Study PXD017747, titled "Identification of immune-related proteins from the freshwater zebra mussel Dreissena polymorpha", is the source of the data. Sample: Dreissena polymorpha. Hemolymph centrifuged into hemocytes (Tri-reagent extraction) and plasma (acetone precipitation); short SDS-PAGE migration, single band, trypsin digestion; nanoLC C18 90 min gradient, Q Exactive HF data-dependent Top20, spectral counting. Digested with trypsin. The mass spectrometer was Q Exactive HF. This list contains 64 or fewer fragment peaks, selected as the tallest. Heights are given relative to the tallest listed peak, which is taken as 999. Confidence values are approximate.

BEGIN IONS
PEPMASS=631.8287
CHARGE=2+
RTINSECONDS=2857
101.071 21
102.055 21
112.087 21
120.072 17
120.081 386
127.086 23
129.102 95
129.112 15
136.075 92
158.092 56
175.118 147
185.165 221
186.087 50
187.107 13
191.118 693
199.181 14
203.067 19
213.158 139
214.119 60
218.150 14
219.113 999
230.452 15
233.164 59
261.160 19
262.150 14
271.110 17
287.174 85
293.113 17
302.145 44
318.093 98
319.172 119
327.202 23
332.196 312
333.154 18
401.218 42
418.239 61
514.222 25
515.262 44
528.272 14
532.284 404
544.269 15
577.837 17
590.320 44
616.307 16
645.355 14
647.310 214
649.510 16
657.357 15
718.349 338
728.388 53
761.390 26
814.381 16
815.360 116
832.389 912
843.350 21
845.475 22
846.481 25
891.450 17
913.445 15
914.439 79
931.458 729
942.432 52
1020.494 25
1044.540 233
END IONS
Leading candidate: AFIVNADNVGSR (99%)
Elemental formula: C54H87N17O18
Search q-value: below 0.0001
Protein's organism: Dreissena polymorpha
Order not shown by the fragments: A1-F2
Peak annotations:
* 175.118 = y1
* 262.150 = y2
* 319.172 = y3
* 418.239 = y4
* 532.284 = y5
* 647.310 = y6
* 718.349 = y7
* 832.389 = y8
* 931.458 = y9
* 1044.540 = y10
* 219.113 = b2
* 332.196 = b3
* 158.092 = y1-NH3
* 302.145 = y3-NH3
* 401.218 = y4-NH3
* 814.381 = y8-H2O
* 815.360 = y8-NH3
* 913.445 = y9-H2O
* 914.439 = y9-NH3
* 191.118 = a2
* 185.165 = int. IV-CO
* 186.087 = int. NA
* 213.158 = int. IV
* 214.119 = int. VN
* 233.164 = int. FI-CO
* 261.160 = int. FI
* 327.202 = int. IVN
* 112.087 = imm. R-NH3
* 120.081 = imm. F
* 129.112 = imm. R